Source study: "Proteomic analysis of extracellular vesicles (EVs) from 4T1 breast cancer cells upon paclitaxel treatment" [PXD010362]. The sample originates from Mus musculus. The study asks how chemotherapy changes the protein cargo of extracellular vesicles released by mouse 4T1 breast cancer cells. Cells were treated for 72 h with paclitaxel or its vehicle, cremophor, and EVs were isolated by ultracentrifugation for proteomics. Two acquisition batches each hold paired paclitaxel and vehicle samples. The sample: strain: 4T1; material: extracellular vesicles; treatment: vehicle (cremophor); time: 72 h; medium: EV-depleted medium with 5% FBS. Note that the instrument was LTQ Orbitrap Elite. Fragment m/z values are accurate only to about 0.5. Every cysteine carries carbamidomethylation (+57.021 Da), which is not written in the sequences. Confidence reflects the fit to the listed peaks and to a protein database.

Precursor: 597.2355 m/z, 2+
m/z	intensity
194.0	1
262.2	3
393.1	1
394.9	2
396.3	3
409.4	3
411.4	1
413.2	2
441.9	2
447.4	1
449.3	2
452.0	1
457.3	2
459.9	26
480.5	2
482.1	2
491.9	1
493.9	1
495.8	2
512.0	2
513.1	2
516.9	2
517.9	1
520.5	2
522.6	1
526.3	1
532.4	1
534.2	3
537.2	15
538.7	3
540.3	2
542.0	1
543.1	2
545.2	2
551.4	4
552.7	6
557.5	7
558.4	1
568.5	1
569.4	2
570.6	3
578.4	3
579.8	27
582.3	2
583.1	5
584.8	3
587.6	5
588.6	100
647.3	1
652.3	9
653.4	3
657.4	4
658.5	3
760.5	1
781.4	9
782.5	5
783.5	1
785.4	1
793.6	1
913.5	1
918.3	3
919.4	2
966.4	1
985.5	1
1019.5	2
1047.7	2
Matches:
- CDHEDQYAR (99%)
Chemical formula: C47H68N16O19S
Calculated mass: 1192.4567 Da
Error: -0.2 ppm
From protein: Fermitin family homolog 1 (Fermt1, P59113)
Residues: 455-463
Organism: Mus musculus
Stretches of unproven order: C1-D2, Y7-R9
Interpreted peaks: {"409.4": "y3", "413.2": "b3", "459.9": "y7²⁺", "537.2": "y4", "588.6": "prec-H2O²⁺", "652.3": "y5", "653.4": "y5 13C", "657.4": "b5", "781.4": "y6", "782.5": "y6 13C"}